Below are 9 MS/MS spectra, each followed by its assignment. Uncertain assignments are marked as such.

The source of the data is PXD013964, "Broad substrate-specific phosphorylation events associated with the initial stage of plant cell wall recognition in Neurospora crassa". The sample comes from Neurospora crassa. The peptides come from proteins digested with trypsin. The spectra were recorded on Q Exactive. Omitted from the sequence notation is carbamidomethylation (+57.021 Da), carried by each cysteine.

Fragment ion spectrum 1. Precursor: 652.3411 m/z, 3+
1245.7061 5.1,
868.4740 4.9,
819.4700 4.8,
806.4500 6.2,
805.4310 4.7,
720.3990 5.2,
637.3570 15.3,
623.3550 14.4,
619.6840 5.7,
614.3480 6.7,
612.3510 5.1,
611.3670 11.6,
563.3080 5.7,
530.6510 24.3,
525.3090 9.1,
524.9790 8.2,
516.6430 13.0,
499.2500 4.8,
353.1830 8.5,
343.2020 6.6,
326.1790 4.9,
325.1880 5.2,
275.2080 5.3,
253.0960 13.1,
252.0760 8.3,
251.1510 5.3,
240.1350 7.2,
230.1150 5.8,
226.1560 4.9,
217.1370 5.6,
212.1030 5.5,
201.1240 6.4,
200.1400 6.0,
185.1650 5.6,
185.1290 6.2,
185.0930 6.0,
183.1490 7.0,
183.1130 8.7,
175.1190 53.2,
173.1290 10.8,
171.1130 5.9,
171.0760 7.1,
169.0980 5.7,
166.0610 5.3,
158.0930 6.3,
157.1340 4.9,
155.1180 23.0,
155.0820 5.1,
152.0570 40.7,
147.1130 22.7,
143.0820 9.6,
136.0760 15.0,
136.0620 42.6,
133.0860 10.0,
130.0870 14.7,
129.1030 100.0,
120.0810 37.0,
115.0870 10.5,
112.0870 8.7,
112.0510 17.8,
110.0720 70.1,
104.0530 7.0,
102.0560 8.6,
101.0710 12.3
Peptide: SIS[+79.9663]TQLPGHTAHGLSLKK (confidence 35%); or S[+79.9663]ISTQLPGHTAHGLSLKK (confidence 30%); or SIST[+79.9663]QLPGHTAHGLSLKK (confidence 25%)
Peak identities, assuming the first: 147.1130 -> y1 +K, 275.2080 -> y2 +K, 1245.7061 -> y12, 623.3550 -> y12++, 201.1240 -> b2 +SI, 129.1030 -> y1-H2O, 130.0870 -> y1-NH3, 614.3480 -> y12-H2O++, 183.1130 -> b2-H2O, 499.2500 -> b5-H3PO4, 173.1290 -> a2, 619.6840 -> prec-H3PO4+++, 101.0710 -> immonium Q, 110.0720 -> immonium H

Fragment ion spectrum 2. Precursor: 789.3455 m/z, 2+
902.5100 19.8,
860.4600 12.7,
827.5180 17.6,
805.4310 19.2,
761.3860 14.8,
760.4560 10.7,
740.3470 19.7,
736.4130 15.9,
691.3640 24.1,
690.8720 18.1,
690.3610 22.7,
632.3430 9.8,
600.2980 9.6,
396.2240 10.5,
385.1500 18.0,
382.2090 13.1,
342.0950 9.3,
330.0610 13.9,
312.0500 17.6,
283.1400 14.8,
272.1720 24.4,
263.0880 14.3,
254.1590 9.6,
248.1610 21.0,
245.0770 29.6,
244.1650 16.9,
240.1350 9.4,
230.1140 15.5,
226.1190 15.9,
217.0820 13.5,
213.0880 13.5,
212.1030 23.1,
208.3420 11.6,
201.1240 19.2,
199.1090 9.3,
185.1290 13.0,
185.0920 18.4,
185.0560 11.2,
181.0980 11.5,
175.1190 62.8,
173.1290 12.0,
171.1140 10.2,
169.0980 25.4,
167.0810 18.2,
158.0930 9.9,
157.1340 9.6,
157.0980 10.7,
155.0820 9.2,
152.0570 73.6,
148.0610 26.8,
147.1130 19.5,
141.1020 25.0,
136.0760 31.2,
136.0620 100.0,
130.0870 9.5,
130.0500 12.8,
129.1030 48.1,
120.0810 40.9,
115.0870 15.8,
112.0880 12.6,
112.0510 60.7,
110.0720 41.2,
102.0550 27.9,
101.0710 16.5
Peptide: ESS[+79.9663]YESALNDVKR (confidence 25%); or ESSY[+79.9663]ESALNDVKR (confidence 20%); or IAQTVIEADEEDDE selected as M+1 (confidence 15%); or ES[+79.9663]SYESALNDVKR (confidence 5%)
Peak identities, assuming the first: 175.1190 -> y1 +R, 902.5100 -> y8, 217.0820 -> b2 +ES, 158.0930 -> y1-NH3, 102.0550 -> a1, 740.3470 -> prec-H3PO4++, 112.0880 -> immonium R-NH3, 136.0760 -> immonium Y

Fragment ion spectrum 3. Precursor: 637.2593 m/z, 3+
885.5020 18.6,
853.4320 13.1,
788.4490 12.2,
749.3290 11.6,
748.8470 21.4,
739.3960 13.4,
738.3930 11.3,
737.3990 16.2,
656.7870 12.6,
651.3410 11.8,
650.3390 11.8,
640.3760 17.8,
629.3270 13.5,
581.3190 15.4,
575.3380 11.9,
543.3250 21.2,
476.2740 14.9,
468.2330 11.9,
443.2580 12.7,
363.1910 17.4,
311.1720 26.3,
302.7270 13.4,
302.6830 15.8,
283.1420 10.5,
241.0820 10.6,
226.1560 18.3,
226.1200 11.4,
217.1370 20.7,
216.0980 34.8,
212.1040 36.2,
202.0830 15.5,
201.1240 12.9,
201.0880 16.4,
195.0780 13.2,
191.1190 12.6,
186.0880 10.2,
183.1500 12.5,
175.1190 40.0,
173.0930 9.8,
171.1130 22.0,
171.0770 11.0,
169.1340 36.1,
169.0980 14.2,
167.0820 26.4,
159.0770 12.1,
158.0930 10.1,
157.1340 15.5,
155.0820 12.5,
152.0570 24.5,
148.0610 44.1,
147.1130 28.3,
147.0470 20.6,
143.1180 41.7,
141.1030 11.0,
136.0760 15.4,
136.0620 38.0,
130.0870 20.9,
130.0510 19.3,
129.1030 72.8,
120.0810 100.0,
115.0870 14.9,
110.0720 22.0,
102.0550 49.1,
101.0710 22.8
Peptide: TNLSNVFAES[+79.9663]SDNEM[+15.9949]R (confidence 40%); or TNLSNVFAESS[+79.9663]DNEM[+15.9949]R (confidence 15%)
Peak identities, assuming the first: 175.1190 -> y1 +R, 216.0980 -> b2 +TN, 629.3270 -> b6, 158.0930 -> y1-NH3, 311.1720 -> b3-H2O, 102.0550 -> immonium E, 120.0810 -> immonium F

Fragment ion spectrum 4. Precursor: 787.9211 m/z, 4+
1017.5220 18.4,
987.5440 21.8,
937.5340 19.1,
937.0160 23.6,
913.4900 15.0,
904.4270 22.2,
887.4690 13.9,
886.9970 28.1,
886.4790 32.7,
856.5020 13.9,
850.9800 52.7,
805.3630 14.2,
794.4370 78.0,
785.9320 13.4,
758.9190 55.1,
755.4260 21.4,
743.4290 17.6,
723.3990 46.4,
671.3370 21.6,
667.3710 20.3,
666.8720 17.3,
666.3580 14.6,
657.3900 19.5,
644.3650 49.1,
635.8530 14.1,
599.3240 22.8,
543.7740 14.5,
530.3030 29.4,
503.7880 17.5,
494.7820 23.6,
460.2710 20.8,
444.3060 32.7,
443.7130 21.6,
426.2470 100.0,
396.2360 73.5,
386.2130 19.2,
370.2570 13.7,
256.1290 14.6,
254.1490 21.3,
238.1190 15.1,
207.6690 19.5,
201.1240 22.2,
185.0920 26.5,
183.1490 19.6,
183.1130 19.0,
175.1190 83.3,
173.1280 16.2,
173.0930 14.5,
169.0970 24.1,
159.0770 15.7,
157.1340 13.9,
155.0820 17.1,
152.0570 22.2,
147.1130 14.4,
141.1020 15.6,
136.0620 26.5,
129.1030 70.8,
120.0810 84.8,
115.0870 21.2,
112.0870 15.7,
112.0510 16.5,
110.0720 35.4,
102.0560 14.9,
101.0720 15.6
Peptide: RSS[+79.9663]IPPSVLSATTAIAAGTPGVYKPSDLRR (confidence 55%); or RS[+79.9663]SIPPSVLSATTAIAAGTPGVYKPSDLRR (confidence 40%)
Peak identities, assuming the first: 175.1190 -> y1 +R, 444.3060 -> y3 +LR, 644.3650 -> y11++, 723.3990 -> y13++ +GT, 758.9190 -> y14++ +A, 794.4370 -> y15++ +A, 850.9800 -> y16++ +I, 937.0160 -> y18++ +TA, 987.5440 -> y19++ +T, 805.3630 -> b7, 904.4270 -> b8 +V, 1017.5220 -> b9 +L, 635.8530 -> y11-NH3++, 426.2470 -> b4-H3PO4, 443.7130 -> b8-H2O++, 460.2710 -> b9-H3PO4++, 503.7880 -> b10-H3PO4++, 543.7740 -> b10-H2O++, 155.0820 -> int(PG), 159.0770 -> int(SA), 173.0930 -> int(AT), 173.1280 -> int(LS-CO), 183.1130 -> int(LS-H2O), 185.0920 -> int(PS), 201.1240 -> int(LS), 238.1190 -> int(GTP-H2O), 254.1490 -> int(PGV), 256.1290 -> int(GTP), 112.0870 -> immonium R-NH3

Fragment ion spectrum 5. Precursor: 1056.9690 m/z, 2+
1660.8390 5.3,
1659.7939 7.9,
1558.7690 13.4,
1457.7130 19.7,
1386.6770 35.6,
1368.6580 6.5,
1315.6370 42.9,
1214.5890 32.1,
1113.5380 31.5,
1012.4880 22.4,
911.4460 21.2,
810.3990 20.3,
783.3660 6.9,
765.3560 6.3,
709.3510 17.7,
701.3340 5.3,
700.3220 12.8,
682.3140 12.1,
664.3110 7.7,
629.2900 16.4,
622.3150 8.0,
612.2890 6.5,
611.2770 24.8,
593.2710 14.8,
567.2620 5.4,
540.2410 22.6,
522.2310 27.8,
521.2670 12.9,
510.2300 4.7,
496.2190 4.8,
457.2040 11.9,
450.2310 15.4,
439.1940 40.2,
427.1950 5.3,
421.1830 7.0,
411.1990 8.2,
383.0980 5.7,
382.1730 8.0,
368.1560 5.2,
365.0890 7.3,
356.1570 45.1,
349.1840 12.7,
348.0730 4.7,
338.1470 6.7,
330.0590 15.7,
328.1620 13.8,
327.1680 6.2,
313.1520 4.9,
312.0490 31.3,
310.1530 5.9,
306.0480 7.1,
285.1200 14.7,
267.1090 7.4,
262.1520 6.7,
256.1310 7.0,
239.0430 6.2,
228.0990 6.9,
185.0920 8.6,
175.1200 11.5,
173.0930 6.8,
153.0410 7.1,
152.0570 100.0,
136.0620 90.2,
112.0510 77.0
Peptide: S[+79.9663]ASGATTAATTTTTTSTATSSR (confidence 75%); or SAS[+79.9663]GATTAATTTTTTSTATSSR (confidence 20%)
Peak identities, assuming the first: 175.1200 -> y1 +R, 262.1520 -> y2 +S, 349.1840 -> y3 +S, 450.2310 -> y4 +T, 521.2670 -> y5 +A, 622.3150 -> y6 +T, 709.3510 -> y7 +S, 810.3990 -> y8 +T, 911.4460 -> y9 +T, 1012.4880 -> y10 +T, 1113.5380 -> y11 +T, 1214.5890 -> y12 +T, 1315.6370 -> y13 +T, 1386.6770 -> y14 +A, 1457.7130 -> y15 +A, 1558.7690 -> y16 +T, 1659.7939 -> y17 +T, 239.0430 -> b2 +S[+79.9663]A, 383.0980 -> b4 +SG, 1368.6580 -> y14-H2O, 228.0990 -> b3-H3PO4, 285.1200 -> b4-H3PO4, 365.0890 -> b4-H2O, 356.1570 -> b5-H3PO4, 457.2040 -> b6-H3PO4, 629.2900 -> b8-H3PO4, 700.3220 -> b9-H3PO4, 173.0930 -> int(AT)

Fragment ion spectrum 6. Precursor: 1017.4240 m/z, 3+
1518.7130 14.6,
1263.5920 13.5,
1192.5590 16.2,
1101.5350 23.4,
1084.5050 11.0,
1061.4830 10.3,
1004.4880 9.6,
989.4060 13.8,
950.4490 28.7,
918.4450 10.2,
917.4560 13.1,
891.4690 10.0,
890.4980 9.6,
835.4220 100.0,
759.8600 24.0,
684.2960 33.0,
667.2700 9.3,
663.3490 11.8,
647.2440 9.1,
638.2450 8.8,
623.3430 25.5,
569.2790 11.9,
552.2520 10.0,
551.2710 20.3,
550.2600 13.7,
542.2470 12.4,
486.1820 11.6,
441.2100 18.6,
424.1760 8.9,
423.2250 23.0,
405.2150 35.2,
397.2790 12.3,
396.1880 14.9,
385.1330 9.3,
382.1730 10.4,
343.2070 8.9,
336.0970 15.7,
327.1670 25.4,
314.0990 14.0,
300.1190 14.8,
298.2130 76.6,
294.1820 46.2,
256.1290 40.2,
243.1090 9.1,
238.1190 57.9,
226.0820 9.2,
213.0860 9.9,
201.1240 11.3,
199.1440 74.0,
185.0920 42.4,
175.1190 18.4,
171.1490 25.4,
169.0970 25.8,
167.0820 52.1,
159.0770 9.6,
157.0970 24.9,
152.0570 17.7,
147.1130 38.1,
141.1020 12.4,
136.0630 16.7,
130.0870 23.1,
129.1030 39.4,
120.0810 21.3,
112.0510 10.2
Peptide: EDSATTS[+79.9663]PGSAS[+79.9663]PALPSAANQDPDSIEFK (confidence 40%); or EDSATT[+79.9663]SPGSAS[+79.9663]PALPSAANQDPDSIEFK (confidence 5%); or EDSATTS[+79.9663]PGS[+79.9663]ASPALPSAANQDPDSIEFK (confidence 5%); or EDS[+79.9663]ATTSPGSAS[+79.9663]PALPSAANQDPDSIEFK (confidence 5%)
Peak identities, assuming the first: 147.1130 -> y1 +K, 294.1820 -> y2 +F, 423.2250 -> y3 +E, 623.3430 -> y5 +SI, 835.4220 -> y7 +PD, 950.4490 -> y8 +D, 1192.5590 -> y10 +NQ, 1263.5920 -> y11 +A, 1518.7130 -> y14 +PSA, 759.8600 -> y14++, 129.1030 -> y1-H2O, 130.0870 -> y1-NH3, 405.2150 -> y3-H2O, 1061.4830 -> y9-NH3, 314.0990 -> b3-H2O, 385.1330 -> b4-H2O, 486.1820 -> b5-H2O, 238.1190 -> int(PSA-H2O), 256.1290 -> int(PSA), 300.1190 -> int(PDS), 327.1670 -> int(PSAA), 336.0970 -> int(AS[+79.9663]P), 441.2100 -> int(PSAAN), 542.2470 -> int(PDSIE), 120.0810 -> immonium F

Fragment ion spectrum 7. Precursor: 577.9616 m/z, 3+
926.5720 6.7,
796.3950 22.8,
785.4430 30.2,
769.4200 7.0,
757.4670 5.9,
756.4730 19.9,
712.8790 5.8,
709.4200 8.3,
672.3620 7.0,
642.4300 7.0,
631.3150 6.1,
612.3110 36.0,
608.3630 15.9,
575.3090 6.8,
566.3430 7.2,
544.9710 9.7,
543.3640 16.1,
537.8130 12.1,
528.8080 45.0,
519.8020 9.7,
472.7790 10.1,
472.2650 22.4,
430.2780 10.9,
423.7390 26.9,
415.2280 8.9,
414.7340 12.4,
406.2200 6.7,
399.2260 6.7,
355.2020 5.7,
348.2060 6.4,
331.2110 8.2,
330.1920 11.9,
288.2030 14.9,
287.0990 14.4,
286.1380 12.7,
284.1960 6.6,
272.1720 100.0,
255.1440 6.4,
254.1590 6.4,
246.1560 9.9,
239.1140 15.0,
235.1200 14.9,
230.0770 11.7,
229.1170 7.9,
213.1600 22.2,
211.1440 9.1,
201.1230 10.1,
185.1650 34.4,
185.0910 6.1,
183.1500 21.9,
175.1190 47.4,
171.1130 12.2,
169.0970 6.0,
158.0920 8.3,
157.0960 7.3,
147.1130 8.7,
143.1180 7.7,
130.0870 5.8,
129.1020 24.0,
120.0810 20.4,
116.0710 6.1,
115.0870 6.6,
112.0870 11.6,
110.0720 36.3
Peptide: VLAVDLLNPSPAS[+79.9663]EAR (confidence 80%); or VLAVDLLNPS[+79.9663]PASEAR (confidence 10%)
Peak identities, assuming the first: 175.1190 -> y1 +R, 246.1560 -> y2 +A, 213.1600 -> b2 +VL, 284.1960 -> b3 +A, 158.0920 -> y1-NH3, 612.3110 -> y6-H3PO4, 796.3950 -> y8-H3PO4, 185.1650 -> a2, 112.0870 -> immonium R-NH3

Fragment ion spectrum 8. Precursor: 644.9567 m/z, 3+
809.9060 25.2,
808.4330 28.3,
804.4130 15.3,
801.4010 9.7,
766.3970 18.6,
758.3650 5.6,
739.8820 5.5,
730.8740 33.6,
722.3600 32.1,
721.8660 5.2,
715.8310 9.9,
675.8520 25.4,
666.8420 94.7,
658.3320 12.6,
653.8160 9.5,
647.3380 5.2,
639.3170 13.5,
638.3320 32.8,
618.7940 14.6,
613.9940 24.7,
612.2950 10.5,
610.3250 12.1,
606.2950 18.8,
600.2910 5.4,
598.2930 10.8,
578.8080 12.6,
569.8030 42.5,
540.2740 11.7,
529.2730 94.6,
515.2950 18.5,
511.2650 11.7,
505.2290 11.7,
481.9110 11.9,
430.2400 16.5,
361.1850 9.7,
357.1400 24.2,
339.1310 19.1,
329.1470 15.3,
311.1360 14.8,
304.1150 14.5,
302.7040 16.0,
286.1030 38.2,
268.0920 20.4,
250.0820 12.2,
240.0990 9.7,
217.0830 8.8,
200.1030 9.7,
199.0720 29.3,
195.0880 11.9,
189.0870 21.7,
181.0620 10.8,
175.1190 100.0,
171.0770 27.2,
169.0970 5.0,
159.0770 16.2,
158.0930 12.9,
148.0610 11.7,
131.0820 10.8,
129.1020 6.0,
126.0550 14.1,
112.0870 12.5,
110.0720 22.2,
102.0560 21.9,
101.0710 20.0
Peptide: ESSAQGHSSRPIS[+79.9663]PAADR (confidence 95%)
Peak identities: 175.1190 -> y1 +R, 361.1850 -> y3 +AD, 529.2730 -> y5 +PA, 618.7940 -> y11++, 715.8310 -> y13++ +GH, 217.0830 -> b2 +ES, 304.1150 -> b3 +S, 158.0930 -> y1-NH3, 511.2650 -> y5-H2O, 598.2930 -> y6-H3PO4, 808.4330 -> y8-H3PO4, 569.8030 -> y11-H3PO4++, 638.3320 -> y12-H3PO4++, 666.8420 -> y13-H3PO4++, 730.8740 -> y14-H3PO4++, 766.3970 -> y15-H3PO4++, 809.9060 -> y16-H3PO4++, 199.0720 -> b2-H2O, 286.1030 -> b3-H2O, 357.1400 -> b4-H2O, 505.2290 -> b10-H2O++, 653.8160 -> b13-H3PO4++, 102.0560 -> a1, 189.0870 -> a2, 612.2950 -> prec-H3PO4+++, 131.0820 -> int(SA-CO), 159.0770 -> int(SA), 169.0970 -> int(PA), 195.0880 -> int(GH), 200.1030 -> int(AQ), 101.0710 -> immonium Q, 110.0720 -> immonium H, 112.0870 -> immonium R-NH3

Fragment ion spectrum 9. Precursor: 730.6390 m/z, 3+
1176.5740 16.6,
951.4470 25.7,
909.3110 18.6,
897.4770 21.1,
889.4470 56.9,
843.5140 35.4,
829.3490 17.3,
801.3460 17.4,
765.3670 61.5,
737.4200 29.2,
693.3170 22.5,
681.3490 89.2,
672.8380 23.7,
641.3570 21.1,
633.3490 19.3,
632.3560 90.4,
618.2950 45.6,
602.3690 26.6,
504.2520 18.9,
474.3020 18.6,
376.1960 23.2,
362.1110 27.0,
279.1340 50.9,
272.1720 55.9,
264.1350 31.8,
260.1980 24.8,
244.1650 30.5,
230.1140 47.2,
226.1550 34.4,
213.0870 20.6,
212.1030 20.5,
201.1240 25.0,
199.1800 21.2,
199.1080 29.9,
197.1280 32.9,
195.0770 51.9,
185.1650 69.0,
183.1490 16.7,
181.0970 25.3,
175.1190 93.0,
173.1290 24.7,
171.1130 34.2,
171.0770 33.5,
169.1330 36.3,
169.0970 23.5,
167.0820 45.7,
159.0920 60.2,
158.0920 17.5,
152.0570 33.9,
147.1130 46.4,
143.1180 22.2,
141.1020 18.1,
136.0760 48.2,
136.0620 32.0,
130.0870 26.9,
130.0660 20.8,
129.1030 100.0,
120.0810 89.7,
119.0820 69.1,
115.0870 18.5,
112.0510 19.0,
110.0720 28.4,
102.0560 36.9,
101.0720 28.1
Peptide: RNSSGES[+79.9663]EPTNWFNQSNR (confidence 35%); or RNSS[+79.9663]GESEPTNWFNQSNR (confidence 25%); or RNS[+79.9663]SGESEPTNWFNQSNR (confidence 25%)
Peak identities, assuming the first: 175.1190 -> y1 +R, 376.1960 -> y3 +SN, 504.2520 -> y4 +Q, 618.2950 -> y5 +N, 765.3670 -> y6 +F, 951.4470 -> y7 +W, 158.0920 -> y1-NH3, 829.3490 -> b8-H3PO4, 909.3110 -> b8-H2O, 101.0720 -> immonium Q, 102.0560 -> immonium E, 120.0810 -> immonium F, 159.0920 -> immonium W